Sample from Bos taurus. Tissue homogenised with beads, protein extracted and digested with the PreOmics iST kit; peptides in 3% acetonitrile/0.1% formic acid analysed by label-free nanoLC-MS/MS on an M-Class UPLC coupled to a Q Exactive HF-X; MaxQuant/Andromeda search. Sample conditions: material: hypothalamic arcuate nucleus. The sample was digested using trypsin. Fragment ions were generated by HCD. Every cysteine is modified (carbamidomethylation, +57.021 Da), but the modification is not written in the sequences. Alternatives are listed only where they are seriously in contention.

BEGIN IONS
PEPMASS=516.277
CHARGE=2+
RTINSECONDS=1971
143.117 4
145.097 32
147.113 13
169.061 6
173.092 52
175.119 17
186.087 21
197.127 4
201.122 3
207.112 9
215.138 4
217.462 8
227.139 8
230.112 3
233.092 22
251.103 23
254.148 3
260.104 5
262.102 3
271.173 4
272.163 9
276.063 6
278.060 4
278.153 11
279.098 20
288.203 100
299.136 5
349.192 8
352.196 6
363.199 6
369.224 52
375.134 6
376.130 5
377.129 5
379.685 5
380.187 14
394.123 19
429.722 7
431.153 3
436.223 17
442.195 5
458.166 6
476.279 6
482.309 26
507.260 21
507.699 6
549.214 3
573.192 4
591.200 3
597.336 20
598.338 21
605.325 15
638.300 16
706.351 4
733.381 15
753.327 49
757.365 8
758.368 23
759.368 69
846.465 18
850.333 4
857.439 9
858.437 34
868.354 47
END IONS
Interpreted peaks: y1 +R (175.119), y3 +ST (363.199), y4 +L (476.279), y5 +E (605.325), y6 +Q (733.381), y7 +L (846.465), b2 +GQ (186.087), b8 (857.439), b2-NH3 (169.061), a3 (271.173)
Matches:
1. GQLQELSTR, fairly high
Modified residues: none
Elemental formula: C42H74N14O16
Organism: Bos taurus
Observed mass: 1030.539 Da
Apparently also in the isolation window: TAVCDIPPR (2+, m/z 514.76): b2 (173.092), b3 (272.163), y3 (369.224), y4 (482.309), y5 (597.336), y6 (757.365)